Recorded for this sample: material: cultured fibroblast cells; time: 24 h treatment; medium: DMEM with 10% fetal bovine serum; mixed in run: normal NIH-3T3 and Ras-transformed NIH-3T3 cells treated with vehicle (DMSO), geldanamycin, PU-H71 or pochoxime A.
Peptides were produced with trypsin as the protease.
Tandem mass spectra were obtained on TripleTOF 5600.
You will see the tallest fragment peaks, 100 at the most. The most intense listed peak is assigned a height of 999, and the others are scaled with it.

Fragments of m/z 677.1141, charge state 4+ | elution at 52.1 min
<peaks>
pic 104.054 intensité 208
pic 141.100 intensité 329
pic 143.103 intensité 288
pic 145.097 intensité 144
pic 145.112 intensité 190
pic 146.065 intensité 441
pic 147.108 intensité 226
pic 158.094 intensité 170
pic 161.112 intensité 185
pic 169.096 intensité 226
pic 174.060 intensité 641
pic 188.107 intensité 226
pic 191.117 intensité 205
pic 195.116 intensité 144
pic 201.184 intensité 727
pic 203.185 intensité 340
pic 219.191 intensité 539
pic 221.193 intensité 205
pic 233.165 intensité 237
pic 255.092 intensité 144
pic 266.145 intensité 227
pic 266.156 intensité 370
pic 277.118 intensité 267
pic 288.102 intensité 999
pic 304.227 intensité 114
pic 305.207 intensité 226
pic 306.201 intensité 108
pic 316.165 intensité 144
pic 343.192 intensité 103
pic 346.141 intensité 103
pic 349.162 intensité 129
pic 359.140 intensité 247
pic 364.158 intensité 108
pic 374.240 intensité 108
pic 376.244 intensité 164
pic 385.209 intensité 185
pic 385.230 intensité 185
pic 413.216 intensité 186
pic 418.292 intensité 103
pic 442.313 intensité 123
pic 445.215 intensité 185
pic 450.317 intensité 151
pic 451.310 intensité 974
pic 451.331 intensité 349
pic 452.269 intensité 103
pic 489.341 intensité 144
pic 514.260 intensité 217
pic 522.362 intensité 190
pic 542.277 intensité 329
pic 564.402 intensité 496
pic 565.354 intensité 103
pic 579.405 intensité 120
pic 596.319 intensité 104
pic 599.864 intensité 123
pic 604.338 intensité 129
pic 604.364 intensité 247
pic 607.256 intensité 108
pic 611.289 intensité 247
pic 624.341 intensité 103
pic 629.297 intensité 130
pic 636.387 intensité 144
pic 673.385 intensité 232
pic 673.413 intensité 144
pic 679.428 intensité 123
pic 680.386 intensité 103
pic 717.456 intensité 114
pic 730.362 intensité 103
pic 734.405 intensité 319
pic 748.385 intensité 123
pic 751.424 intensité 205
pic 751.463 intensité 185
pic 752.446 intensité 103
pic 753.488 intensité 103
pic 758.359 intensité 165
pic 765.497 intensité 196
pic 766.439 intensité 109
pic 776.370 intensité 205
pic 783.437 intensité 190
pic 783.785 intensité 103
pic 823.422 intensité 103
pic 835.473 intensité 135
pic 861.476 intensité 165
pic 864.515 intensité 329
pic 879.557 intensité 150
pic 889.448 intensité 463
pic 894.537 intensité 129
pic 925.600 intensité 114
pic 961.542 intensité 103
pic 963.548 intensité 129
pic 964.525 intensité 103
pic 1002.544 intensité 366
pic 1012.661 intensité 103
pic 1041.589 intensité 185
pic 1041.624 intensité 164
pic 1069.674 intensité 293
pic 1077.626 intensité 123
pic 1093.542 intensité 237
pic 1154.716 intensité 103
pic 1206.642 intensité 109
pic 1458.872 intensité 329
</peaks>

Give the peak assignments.
104.054 [imm(M)], 146.065 [a1+], 174.060 [b1+], 288.102 [b2+], 316.165 [internal PAF], 359.140 [b3+], 413.216 [internal PPAF], 442.313 [y2++], 451.310 [y1+], 599.864 [y5++], 607.256 [b6-NH3+], 629.297 [internal PPAFES], 673.413 [y6++], 894.537 [y10-H2O++], 1012.661 [y3+], 1041.589 [y12++], 1069.674 [y4+], 1458.872 [y7+]

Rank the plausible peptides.
[+42.0106]-MNAPPAFESFLLFEGEK[+304.2054]K[+304.2054] (very strong)

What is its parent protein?
DNA-directed RNA polymerase II subunit RPB11 (Polr2j, O08740), residues 1 to 18.

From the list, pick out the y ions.
y1, y2, y3, y4, y5, y6, y7 and y12.

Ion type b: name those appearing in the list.
b1, b2 and b3.

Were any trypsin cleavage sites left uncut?
The peptide has 1, after K17.